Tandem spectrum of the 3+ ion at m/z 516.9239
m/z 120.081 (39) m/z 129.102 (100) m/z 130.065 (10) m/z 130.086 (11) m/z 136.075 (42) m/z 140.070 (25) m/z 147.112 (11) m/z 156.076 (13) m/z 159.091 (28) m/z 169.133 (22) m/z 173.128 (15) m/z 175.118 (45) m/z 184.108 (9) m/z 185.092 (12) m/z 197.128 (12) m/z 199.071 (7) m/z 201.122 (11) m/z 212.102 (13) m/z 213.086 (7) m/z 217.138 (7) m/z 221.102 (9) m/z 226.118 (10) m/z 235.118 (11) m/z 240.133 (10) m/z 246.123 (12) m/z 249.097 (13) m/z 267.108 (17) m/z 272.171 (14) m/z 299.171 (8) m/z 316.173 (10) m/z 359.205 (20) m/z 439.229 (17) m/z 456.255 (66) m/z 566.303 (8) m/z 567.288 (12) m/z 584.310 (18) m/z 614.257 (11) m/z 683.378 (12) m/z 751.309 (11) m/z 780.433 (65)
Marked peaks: 159.091 [immonium W] | 169.133 [int PV-CO] | 175.118 [y1] | 185.092 [int PS] | 197.128 [int PV] | 212.102 [b2-H2O] | 213.086 [b2-NH3] | 226.118 [int QP] | 235.118 [int HP] | 249.097 [int EH-H2O] | 267.108 [int EH] | 359.205 [y3] | 439.229 [y4-NH3] | 456.255 [y4] | 566.303 [y5-H2O] | 567.288 [y5-NH3] | 584.310 [y5] | 614.257 [b5-H2O] | 683.378 [y6] | 751.309 [b6-H2O] | 780.433 [y7]
Shortlist:
- QTSWEHPVQPPSR (prob. 99%)
Mods: none; Elemental formula: C68H101N21O21; Monoisotopic mass: 1547.7481 Da; Intensity explained: 54%; Bond coverage: 6 of 12; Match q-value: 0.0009; Neutral mass: 1547.750 Da; Stretches of unproven order: Q1-H6, P11-S12

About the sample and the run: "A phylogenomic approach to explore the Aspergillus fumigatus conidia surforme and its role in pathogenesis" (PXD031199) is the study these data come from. Sample details: material: conidial surface peptides (trypsin shaving); medium: potato dextrose agar. The protein sample was treated with trypsin for digestion. The spectra were recorded on Q Exactive HF.